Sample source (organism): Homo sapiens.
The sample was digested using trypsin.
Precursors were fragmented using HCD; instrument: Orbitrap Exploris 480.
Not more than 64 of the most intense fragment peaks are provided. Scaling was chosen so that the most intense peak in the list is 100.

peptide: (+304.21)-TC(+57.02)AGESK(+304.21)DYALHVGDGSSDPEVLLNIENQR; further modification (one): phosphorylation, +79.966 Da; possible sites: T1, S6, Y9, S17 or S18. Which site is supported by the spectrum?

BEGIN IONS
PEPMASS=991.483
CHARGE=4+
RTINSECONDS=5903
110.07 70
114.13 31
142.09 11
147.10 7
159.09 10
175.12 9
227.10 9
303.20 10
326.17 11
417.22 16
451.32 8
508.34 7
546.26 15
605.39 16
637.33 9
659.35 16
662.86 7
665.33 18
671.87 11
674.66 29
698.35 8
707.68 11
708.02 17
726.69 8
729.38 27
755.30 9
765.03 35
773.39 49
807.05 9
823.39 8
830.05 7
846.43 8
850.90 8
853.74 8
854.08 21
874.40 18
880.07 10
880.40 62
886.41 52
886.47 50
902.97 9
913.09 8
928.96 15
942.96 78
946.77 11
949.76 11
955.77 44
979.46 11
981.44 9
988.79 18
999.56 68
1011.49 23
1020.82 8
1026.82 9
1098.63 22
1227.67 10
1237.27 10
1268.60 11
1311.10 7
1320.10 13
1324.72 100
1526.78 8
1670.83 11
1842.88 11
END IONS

Agreement with b7++ at 671.87, b8++ at 729.38 and y23+++ at 874.40 is found for Y9 but not for S6. Modification at Y9 explains b7++ at 671.87, b8++ at 729.38 and y23+++ at 874.40; modification at T1 does not. Y9 accounts for b15+++ at 765.03, b10++ at 886.41 and b11++ at 942.96, which S17 cannot do. Answer: Y9 ((+304.21)-TC(+57.02)AGESK(+304.21)DY(+79.97)ALHVGDGSSDPEVLLNIENQR).

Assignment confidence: confident, 99%
Peak labels: 110.07 -> immonium H, 175.12 -> y1+, 227.10 -> int PE, 326.17 -> int PEV, 417.22 -> y3+, 546.26 -> y4+, 637.33 -> b3+, 659.35 -> y5+, 662.86 -> y11++, 671.87 -> b7++, 674.66 -> b12+++, 707.68 -> b13+++, 708.02 -> b13+++ isotope, 726.69 -> b14+++, 729.38 -> b8++, 765.03 -> b15+++, 773.39 -> y6+, 823.39 -> b5+, 850.90 -> b9++, 874.40 -> y23+++, 880.40 -> b19+++, 886.41 -> b10++, 886.47 -> y7+, 942.96 -> b11++, 955.77 -> b21+++, 988.79 -> b22+++, 999.56 -> y8+, 1011.49 -> b12++, 1098.63 -> y9+, 1227.67 -> y10+, 1311.10 -> y23++, 1320.10 -> b19++, 1324.72 -> y11+, 1526.78 -> y13+, 1670.83 -> y15+, 1842.88 -> y17+